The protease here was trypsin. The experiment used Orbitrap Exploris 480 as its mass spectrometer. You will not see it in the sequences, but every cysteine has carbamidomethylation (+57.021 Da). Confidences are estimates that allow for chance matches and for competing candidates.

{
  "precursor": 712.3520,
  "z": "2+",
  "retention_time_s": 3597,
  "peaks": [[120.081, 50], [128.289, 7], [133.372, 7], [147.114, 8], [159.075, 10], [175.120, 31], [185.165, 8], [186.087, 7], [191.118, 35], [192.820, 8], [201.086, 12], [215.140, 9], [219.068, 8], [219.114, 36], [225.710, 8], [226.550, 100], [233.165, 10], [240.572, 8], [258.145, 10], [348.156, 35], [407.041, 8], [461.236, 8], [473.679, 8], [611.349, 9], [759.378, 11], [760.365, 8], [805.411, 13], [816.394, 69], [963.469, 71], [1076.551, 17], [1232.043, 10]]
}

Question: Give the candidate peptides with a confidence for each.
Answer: FAELFGGNQAVDR - 0.99

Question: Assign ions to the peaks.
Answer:
175.12 → y1
759.38 → y7
816.39 → y8
963.47 → y9
1076.55 → y10
219.11 → b2
348.16 → b3
461.24 → b4
191.12 → a2
201.09 → int(AE)
120.08 → imm F

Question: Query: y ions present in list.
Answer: y1, y7, y8, y9 and y10.

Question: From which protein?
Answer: Dolichyl-diphosphooligosaccharide--protein glycosyltransferase subunit STT3 (DAEQUDRAFT_710531, A0A165QCZ8, Daedalea quercina), residues 704 to 716; number of other genes with the same peptide: 1.